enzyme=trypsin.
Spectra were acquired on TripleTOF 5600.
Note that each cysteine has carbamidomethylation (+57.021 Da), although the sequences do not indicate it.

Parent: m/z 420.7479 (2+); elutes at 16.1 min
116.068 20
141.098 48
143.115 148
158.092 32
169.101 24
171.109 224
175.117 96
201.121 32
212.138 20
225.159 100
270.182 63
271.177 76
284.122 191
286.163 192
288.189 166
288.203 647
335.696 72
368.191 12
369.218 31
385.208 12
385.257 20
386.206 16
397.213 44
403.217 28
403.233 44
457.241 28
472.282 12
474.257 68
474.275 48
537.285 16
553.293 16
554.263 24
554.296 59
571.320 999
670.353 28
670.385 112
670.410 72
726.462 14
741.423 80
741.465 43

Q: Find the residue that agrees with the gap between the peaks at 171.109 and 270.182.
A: Peak-to-peak difference 99.073; matches valine (V), residue mass 99.068.

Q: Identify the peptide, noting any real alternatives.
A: VAVPADLR 99%

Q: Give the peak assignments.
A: 175.117 = y1 | 288.203 = y2 | 403.233 = y3 | 474.275 = y4 | 571.320 = y5 | 286.163 = y5 2+ | 670.385 = y6 | 335.696 = y6 2+ | 741.423 = y7 | 171.109 = b2 | 270.182 = b3 | 553.293 = b6 | 158.092 = y1-NH3 | 271.177 = y2-NH3 | 385.208 = y3-H2O | 386.206 = y3-NH3 | 457.241 = y4-NH3 | 554.296 = y5-NH3 | 143.115 = a2 | 284.122 = internal PAD | 397.213 = internal PADL

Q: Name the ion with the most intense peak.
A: m/z 571.320 = y5; the last 5 residues (PADLR), charge 1+.

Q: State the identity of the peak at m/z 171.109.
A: m/z: 171.109 | Ion: b2 | Description: the first 2 residues (VA), charge 1+

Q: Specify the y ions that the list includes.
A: y1, y2, y3, y4, y5, y6 and y7.